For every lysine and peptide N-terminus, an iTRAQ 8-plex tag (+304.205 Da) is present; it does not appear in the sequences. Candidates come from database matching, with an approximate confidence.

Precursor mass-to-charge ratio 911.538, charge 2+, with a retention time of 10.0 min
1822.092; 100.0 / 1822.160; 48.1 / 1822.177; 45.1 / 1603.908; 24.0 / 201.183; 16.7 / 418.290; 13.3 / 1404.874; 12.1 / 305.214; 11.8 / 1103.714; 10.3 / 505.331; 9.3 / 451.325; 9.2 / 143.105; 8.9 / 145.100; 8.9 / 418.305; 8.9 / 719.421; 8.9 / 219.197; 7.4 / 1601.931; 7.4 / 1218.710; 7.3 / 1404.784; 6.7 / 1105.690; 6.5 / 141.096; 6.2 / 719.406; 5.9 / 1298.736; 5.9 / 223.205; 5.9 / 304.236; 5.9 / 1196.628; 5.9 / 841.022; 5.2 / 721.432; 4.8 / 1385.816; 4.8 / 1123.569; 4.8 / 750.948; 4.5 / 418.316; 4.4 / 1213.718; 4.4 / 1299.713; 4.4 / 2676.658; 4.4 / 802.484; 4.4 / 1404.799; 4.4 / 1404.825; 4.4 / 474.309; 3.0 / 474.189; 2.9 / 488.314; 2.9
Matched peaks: 451.325: y1 +K, 1103.714: y4 +YGK, 1218.710: y5 +D, 1404.825: y7 +SV, 418.290: b1 +L, 505.331: b2 +S, 719.421: b4 +VD, 305.214: intact tag
Rank 1: LSVDYGKK (prob. 90%)
Calculated mass: 1821.1128 Da
Bonds covered: 5 of 7
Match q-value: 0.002
Neutral mass: 1821.061 Da
Order taken from the database: Y5-K7

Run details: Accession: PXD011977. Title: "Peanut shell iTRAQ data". This sample is of Arachis hypogaea origin. Conditions of this sample: run type: fraction series; material: shell; extract: high-pH reversed-phase peptide fraction; itraq channels: mixed treatment conditions. The proteins had been digested by trypsin. Source instrument: TripleTOF 5600.